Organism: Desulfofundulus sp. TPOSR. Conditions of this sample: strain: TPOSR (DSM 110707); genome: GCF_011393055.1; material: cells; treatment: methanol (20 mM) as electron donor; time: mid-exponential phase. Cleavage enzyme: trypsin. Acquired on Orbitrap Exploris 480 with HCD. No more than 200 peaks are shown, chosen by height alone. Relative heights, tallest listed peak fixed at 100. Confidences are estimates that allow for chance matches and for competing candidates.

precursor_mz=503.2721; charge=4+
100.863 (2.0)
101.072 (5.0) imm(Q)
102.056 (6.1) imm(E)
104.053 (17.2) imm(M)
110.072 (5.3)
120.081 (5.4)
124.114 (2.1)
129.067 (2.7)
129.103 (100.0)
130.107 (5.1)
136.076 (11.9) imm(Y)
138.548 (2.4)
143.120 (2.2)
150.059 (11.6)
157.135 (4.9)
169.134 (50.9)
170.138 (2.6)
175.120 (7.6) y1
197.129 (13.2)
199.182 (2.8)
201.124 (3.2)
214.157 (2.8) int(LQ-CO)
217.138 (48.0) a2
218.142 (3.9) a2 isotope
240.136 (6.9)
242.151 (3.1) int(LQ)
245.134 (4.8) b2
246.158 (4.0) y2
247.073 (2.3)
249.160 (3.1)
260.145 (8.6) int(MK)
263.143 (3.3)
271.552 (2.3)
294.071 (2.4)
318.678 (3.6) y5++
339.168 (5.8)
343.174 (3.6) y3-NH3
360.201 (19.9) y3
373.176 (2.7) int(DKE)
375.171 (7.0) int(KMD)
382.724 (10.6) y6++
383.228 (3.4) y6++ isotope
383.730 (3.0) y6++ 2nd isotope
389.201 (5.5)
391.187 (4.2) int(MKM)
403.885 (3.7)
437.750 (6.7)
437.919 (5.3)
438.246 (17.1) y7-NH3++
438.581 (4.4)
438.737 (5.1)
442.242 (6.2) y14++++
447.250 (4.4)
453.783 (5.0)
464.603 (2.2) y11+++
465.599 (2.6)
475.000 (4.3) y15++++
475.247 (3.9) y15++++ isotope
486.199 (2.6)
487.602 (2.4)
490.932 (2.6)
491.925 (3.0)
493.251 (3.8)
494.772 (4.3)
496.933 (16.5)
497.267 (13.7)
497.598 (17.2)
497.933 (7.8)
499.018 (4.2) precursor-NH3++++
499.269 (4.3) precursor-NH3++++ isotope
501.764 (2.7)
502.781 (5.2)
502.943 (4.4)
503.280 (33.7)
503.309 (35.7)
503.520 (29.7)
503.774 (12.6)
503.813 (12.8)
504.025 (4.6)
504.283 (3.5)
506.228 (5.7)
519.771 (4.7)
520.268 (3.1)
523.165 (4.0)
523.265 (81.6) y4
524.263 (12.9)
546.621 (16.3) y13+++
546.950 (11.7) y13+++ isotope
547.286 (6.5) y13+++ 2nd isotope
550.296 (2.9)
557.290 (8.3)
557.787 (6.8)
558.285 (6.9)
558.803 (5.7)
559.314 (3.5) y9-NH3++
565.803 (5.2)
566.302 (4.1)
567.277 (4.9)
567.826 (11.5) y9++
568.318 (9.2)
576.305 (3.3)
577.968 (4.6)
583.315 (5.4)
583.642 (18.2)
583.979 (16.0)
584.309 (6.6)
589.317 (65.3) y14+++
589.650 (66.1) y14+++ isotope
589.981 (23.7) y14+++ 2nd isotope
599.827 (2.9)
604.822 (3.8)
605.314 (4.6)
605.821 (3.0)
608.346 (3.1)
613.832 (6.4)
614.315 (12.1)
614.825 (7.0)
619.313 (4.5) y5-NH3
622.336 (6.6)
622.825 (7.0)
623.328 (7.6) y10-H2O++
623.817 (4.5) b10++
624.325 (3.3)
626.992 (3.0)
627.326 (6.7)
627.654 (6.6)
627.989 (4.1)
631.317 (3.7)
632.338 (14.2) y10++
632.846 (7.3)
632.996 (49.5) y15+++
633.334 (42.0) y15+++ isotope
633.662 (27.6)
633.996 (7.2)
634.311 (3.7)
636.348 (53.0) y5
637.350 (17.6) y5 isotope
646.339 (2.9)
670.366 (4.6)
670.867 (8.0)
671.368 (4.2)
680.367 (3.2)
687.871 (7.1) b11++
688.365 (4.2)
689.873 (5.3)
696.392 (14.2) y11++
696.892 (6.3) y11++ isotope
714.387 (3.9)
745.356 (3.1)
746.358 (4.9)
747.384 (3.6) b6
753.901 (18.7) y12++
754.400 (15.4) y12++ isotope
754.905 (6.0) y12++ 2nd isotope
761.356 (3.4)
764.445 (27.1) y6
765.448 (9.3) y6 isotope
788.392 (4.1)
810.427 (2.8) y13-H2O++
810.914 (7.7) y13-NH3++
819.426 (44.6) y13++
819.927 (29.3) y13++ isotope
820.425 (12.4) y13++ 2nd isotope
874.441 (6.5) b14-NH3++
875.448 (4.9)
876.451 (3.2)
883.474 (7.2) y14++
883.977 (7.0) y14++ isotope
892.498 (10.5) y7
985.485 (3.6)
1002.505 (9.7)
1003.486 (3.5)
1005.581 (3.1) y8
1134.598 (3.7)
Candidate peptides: {"LMKMDKEELQKLYNAR": "99%"}
Mods: none | Chemical formula: C87H148N24O26S2 | Calculated monoisotopic mass: 2009.0438 Da | Precursor error: +7.7 ppm | Share of listed intensity explained: 52% | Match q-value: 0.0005 | Precursor neutral mass: 2009.059 Da